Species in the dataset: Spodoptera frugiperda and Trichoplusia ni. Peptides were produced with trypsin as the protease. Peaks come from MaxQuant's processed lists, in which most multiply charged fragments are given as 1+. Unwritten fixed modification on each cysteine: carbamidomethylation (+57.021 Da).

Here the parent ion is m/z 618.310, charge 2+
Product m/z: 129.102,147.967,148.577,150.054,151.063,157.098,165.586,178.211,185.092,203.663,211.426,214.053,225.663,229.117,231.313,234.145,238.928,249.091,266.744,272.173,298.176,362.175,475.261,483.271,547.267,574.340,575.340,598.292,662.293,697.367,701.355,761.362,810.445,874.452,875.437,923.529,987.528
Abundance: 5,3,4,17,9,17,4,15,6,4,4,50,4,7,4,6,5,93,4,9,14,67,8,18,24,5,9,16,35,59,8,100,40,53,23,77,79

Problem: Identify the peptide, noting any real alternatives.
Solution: TM(+15.99)LIVDQM(+15.99)PR (99%)

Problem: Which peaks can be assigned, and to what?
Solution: {"y6": 761.362, "b2": 249.091, "y8": 987.528, "y8-CH4SO": 923.529, "b3": 362.175, "y6-CH4SO": 697.367, "y7": 874.452, "y7-CH4SO": 810.445, "y5": 662.293, "y4": 547.267, "y4-CH4SO": 483.271, "y5-CH4SO": 598.292, "b3-CH4SO": 298.176, "y2": 272.173, "b4": 475.261, "b2-CH4SO": 185.092}

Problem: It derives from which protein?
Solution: Acyl-CoA synthetase family member 3, mitochondrial (LOC113494291, A0A7E5VJJ2, Trichoplusia ni), residues 614 to 623.